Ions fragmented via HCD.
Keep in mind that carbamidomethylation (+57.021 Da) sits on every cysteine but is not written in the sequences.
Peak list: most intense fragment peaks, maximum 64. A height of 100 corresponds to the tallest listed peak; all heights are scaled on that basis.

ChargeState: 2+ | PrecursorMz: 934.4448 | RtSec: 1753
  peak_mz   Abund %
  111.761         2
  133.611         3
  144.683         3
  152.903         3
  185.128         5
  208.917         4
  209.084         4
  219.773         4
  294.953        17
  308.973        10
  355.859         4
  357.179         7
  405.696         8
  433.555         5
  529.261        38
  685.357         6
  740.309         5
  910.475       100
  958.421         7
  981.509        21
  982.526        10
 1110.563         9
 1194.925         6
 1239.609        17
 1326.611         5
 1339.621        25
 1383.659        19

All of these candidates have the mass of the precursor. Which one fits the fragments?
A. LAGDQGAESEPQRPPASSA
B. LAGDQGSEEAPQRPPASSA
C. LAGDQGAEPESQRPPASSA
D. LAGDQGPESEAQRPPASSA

B

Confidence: 99%
Ion assignments: 910.475 = y9; 529.261 = y6; 1339.621 = b13; 981.509 = y10; 1383.659 = y14; 1239.609 = y12; 1110.563 = y11; 357.179 = b4; 958.421 = b10; 685.357 = y7; 1326.611 = y13; 740.309 = b8-H2O; 185.128 = b2